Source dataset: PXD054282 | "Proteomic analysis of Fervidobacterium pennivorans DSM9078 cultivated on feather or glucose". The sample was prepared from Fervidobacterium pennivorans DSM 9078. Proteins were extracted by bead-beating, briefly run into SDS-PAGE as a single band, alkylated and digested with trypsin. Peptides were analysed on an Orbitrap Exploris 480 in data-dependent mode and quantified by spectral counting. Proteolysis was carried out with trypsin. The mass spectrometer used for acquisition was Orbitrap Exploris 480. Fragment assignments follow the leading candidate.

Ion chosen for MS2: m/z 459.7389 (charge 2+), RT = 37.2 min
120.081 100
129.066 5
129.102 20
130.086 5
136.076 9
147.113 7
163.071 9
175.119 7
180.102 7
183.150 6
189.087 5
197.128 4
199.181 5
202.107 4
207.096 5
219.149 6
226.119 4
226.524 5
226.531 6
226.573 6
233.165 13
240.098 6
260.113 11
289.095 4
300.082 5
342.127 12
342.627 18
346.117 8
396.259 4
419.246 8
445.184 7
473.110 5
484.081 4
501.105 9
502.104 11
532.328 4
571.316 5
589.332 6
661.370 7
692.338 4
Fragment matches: 175.119 (y1+), 419.246 (y3+), 532.328 (y4+), 661.370 (y5+), 240.098 (b2-H2O+)
Sequence: EQEIMLR
ID confidence: fairly confident
Mods: none | Elemental formula: C38H67N11O13S | Theoretical neutral mass: 917.4641 Da | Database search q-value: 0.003 | Order taken from the database: E1-Q2, M5-L6